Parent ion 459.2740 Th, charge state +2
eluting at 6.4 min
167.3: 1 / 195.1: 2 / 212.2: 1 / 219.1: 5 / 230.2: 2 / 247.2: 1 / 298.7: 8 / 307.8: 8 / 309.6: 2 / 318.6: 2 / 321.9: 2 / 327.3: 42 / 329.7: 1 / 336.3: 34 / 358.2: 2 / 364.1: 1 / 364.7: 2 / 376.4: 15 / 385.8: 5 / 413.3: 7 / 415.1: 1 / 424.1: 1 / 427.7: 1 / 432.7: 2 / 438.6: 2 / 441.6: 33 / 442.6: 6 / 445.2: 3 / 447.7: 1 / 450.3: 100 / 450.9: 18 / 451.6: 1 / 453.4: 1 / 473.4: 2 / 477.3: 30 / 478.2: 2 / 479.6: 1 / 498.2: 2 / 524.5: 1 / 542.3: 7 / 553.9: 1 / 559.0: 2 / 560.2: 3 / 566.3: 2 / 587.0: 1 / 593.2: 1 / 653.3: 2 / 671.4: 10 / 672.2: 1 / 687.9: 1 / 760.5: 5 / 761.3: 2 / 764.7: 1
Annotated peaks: none
Proposed peptides: not identified
Observed mass: 916.533 Da

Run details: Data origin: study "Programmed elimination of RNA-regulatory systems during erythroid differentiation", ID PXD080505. Species in the dataset: Homo sapiens and Mus musculus. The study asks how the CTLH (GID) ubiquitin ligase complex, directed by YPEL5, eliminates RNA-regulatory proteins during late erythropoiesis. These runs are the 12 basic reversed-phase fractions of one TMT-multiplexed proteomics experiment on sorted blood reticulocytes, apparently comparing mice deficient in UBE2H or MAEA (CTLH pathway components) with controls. Sample conditions: material: sorted blood reticulocytes; method: TMT multiplexed, SPS-MS3 with FAIMS; fraction: BPRP fraction 04. Enzymatic digestion was performed using trypsin. Fragmentation = CID. Fragment m/z values are accurate only to about 0.5.